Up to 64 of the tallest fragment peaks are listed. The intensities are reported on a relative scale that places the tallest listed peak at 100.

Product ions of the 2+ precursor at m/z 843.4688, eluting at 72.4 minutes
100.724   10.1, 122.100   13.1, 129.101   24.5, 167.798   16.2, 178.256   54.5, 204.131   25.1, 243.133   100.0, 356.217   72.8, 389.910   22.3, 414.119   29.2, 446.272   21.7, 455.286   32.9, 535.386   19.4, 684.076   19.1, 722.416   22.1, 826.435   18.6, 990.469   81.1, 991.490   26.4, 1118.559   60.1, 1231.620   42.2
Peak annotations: y(2) 204.131, y(9) 990.469, y(10) 1118.559, b(2) 243.133, b(3) 356.217, b(4) 455.286, y(1)-H2O 129.101
ID: LEIVLKGDEKDLEGK
Reliability: probable, 90%
Theoretical neutral mass: 1684.9247 Da | Intensity explained: 56% | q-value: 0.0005 | Observed mass: 1684.923 Da

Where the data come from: Experimental condition: organism: Saccharomyces cerevisiae. Protein digestion was performed with trypsin. Which fragmentation method? HCD.